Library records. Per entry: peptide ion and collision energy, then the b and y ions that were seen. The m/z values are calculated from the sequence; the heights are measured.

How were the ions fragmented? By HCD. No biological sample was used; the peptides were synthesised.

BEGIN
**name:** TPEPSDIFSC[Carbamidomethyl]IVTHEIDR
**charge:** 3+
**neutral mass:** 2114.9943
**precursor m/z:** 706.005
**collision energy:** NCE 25
894.933 (int. 100) "y15 2+"
328.150 (int. 29) "b3"
688.835 (int. 26) "y11 2+"
175.119 (int. 23) "y1"
199.108 (int. 21) "b2"
959.454 (int. 21) "y16 2+"
971.449 (int. 13) "b17 2+"
770.379 (int. 11) "y6"
745.377 (int. 9) "y12 2+"
869.448 (int. 8) "y7"
669.331 (int. 7) "y5"
846.406 (int. 7) "y14 2+"
802.891 (int. 5) "y13 2+"
532.273 (int. 5) "y4"
435.227 (int. 5) "y7 2+"
385.693 (int. 4) "y6 2+"
571.785 (int. 4) "y9 2+"
335.169 (int. 4) "y5 2+"
740.346 (int. 4) "b7"
1134.477 (int. 3) "b10"
403.230 (int. 3) "y3"
887.415 (int. 3) "b8"
982.532 (int. 3) "y8"
491.769 (int. 3) "y8 2+"
1007.981 (int. 2) "y17 2+"
1247.561 (int. 2) "b11"
290.146 (int. 2) "y2"
END

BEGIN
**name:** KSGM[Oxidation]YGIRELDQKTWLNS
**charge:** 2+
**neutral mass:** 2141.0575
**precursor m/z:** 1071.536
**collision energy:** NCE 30
961.993 (int. 100) "b16 2+"
1019.015 (int. 62) "b17 2+"
905.451 (int. 49) "b15 2+"
1266.615 (int. 43) "b11"
812.412 (int. 32) "b14 2+"
876.457 (int. 32) "y7"
761.888 (int. 31) "b13 2+"
780.412 (int. 20) "y13 2+"
1007.489 (int. 19) "y17 2+"
748.399 (int. 15) "y6"
220.093 (int. 14) "y2"
697.840 (int. 14) "b12 2+"
333.177 (int. 13) "y3"
620.304 (int. 12) "y5"
519.256 (int. 10) "y4"
753.360 (int. 9) "b7"
END

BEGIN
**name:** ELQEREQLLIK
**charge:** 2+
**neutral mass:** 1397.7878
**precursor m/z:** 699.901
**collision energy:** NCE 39
1026.521 (int. 100) "b8"
913.437 (int. 91) "b7"
147.113 (int. 82) "y1"
1139.605 (int. 76) "b9"
260.197 (int. 41) "y2"
785.379 (int. 24) "b6"
656.336 (int. 17) "b5"
1252.690 (int. 11) "b10"
1156.668 (int. 10) "y9"
457.222 (int. 9) "b7 2+"
373.281 (int. 8) "y3"
243.134 (int. 8) "b2"
1028.610 (int. 6) "y8"
513.764 (int. 6) "b8 2+"
371.193 (int. 6) "b3"
899.567 (int. 4) "y7"
486.365 (int. 2) "y4"
500.235 (int. 1) "b4"
END

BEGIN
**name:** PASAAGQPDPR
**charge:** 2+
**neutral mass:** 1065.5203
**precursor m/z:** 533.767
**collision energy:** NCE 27
272.172 (int. 100) "y2"
795.363 (int. 50) "b9"
898.438 (int. 20) "y9"
169.097 (int. 17) "b2"
583.283 (int. 12) "b7"
669.331 (int. 10) "y6"
740.369 (int. 10) "y7"
969.475 (int. 8) "y10"
484.251 (int. 7) "y4"
256.129 (int. 7) "b3"
811.406 (int. 7) "y8"
485.241 (int. 6) "y10 2+"
327.166 (int. 5) "b4"
175.119 (int. 4) "y1"
398.203 (int. 4) "b5"
END

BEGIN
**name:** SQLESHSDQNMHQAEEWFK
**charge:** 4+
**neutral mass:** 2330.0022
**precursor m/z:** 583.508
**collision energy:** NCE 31
216.098 (int. 100) "b2"
147.113 (int. 52) "y1"
294.181 (int. 32) "y2"
809.383 (int. 25) "y6"
937.441 (int. 21) "y7"
625.269 (int. 19) "y15 3+"
738.346 (int. 19) "y5"
825.354 (int. 17) "y13 2+"
480.261 (int. 15) "y3"
537.754 (int. 12) "y8 2+"
1074.500 (int. 10) "y8"
705.978 (int. 9) "y17 3+"
609.303 (int. 9) "y4"
596.258 (int. 9) "y14 3+"
781.838 (int. 4) "y12 2+"
724.325 (int. 4) "y11 2+"
668.283 (int. 3) "y16 3+"
603.274 (int. 3) "y9 2+"
329.182 (int. 2) "b3"
563.742 (int. 2) "b10 2+"
END

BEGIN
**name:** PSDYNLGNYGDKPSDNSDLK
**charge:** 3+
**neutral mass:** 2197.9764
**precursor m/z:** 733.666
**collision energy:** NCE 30
875.411 (int. 100) "y8"
260.197 (int. 84) "y2"
755.344 (int. 54) "y14 2+"
300.119 (int. 53) "b3"
1051.469 (int. 47) "y19 2+"
147.113 (int. 32) "y1"
185.092 (int. 30) "b2"
1007.953 (int. 26) "y18 2+"
868.908 (int. 25) "y16 2+"
811.886 (int. 25) "y15 2+"
576.299 (int. 23) "y5"
950.440 (int. 21) "y17 2+"
577.225 (int. 19) "b5"
690.309 (int. 19) "b6"
1175.554 (int. 16) "y11"
463.182 (int. 16) "b4"
970.401 (int. 15) "b18 2+"
438.209 (int. 13) "y8 2+"
1003.505 (int. 12) "y9"
669.812 (int. 11) "y12 2+"
691.326 (int. 10) "y6"
502.256 (int. 10) "y9 2+"
778.358 (int. 10) "y7"
861.374 (int. 10) "b8"
1509.682 (int. 9) "y14"
747.331 (int. 8) "b7"
1196.485 (int. 8) "b11"
726.834 (int. 8) "y13 2+"
588.281 (int. 7) "y11 2+"
375.224 (int. 6) "y3"
462.256 (int. 6) "y4"
1338.617 (int. 6) "y12"
1118.532 (int. 4) "y10"
1024.437 (int. 3) "b9"
1324.580 (int. 3) "b12"
1452.660 (int. 2) "y13"
711.320 (int. 2) "b13 2+"
559.770 (int. 1) "y10 2+"
1622.766 (int. 1) "y15"
754.836 (int. 1) "b14 2+"
END